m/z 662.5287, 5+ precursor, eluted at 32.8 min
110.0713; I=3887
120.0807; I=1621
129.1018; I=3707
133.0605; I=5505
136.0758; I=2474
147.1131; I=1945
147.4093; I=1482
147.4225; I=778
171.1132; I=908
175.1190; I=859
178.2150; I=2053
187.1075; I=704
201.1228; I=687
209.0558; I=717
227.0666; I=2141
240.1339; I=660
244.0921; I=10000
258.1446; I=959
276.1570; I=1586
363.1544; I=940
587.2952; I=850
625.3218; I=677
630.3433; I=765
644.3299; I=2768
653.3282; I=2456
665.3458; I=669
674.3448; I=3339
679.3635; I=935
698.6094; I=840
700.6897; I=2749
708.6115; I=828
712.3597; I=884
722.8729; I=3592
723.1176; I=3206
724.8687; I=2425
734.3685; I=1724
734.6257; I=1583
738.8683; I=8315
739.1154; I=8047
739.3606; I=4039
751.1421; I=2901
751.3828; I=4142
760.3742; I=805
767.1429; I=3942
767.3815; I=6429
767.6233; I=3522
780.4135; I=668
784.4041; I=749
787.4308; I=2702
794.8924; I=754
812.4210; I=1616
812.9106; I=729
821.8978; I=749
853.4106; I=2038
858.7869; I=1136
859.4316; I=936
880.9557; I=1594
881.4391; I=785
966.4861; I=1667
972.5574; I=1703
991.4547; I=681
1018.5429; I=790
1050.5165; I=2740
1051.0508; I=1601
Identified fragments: 147.1131 [y1] | 276.1570 [y2] | 674.3448 [y6] | 787.4308 [y7] | 972.5574 [y9] | 665.3458 [y12 2+] | 738.8683 [y13 2+] | 812.4210 [y14 2+] | 880.9557 [y15 2+] | 625.3218 [y16 3+] | 1050.5165 [y18 2+] | 700.6897 [y18 3+] | 858.7869 [y22 3+] | 244.0921 [b2] | 129.1018 [y1-H2O] | 258.1446 [y2-H2O] | 780.4135 [y14-CH4SO 2+] | 1018.5429 [y18-CH4SO 2+] | 227.0666 [b2-NH3] | 110.0713 [immonium H] | 120.0807 [immonium F] | 739.3606 [y13 2+ isotope] | 812.9106 [y14 2+ isotope]
Assignment: DQLGSSFHSHLPELHM(+15.99)FQTQGKIGNQVEK
Match probability: 90%
Theoretical neutral mass: 3307.6044 Da
Precursor error: +0.8 ppm
Intensity explained: 42%
Bond coverage: 13 of 28
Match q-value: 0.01

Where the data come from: The sample: run type: standard; material: synthetic tryptic peptide pool. Acquisition: HCD on Orbitrap Fusion ETD. Sample: chemically synthesised peptides.